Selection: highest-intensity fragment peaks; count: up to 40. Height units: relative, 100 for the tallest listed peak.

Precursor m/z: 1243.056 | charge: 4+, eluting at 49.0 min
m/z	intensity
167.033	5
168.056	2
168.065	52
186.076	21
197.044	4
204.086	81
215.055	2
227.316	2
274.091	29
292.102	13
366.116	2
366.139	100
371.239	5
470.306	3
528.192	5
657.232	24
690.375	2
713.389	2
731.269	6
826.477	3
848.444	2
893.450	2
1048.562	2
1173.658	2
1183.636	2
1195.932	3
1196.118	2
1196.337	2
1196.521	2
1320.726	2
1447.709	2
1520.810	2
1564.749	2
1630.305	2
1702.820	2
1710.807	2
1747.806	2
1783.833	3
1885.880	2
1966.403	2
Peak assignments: no assignments
Top hit: unidentified
Precursor neutral mass: 4968.195 Da

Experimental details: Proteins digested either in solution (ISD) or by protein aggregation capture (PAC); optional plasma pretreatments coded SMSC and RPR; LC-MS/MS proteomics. enzyme=trypsin. Method used for fragmentation: HCD.